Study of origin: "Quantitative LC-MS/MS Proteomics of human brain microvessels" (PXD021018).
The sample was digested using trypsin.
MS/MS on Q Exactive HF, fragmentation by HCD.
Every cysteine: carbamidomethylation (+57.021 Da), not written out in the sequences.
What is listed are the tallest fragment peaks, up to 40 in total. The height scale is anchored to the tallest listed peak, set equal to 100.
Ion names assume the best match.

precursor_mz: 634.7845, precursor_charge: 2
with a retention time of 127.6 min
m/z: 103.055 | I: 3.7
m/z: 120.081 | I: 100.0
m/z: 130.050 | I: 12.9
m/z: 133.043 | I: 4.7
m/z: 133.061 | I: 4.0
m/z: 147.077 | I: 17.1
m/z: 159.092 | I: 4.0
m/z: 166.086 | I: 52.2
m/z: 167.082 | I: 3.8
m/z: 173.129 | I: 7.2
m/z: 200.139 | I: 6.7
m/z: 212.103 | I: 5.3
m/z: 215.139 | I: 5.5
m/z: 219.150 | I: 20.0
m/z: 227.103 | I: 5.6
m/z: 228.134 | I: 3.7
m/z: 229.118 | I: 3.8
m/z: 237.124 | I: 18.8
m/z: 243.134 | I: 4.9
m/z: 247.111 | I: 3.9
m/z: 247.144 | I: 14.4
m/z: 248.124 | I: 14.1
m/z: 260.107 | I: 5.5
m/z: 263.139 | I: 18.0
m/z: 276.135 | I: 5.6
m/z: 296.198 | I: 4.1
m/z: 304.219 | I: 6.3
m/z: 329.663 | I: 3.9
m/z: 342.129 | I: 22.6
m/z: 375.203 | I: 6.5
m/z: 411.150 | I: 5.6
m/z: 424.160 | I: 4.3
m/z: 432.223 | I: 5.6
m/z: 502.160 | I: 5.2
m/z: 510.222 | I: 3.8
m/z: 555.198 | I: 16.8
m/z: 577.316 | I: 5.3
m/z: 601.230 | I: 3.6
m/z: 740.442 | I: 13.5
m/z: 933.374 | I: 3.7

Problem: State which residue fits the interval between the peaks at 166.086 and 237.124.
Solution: Gap 71.038: alanine (A), residue mass 71.037.

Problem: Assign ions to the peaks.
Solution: 166.086 = y1 | 237.124 = y2 | 247.144 = b2 | 432.223 = b4 | 933.374 = b8 | 219.150 = a2 | 212.103 = internal NP | 227.103 = internal PE | 260.107 = internal CV | 342.129 = internal PED | 502.160 = internal PEDC | 601.230 = internal PEDCV | 120.081 = immonium F | 133.043 = immonium C(cam)

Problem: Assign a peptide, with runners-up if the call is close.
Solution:
1) VFANPEDCVAF 99%

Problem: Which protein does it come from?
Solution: Microsomal glutathione S-transferase 1 (MGST1, P10620), residues 43 to 53.

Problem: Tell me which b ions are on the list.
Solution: b2, b4 and b8.

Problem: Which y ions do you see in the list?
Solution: y1 and y2.

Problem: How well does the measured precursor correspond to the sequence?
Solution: The calculated m/z equals 634.7844; accordingly, the error equals +0.1 ppm.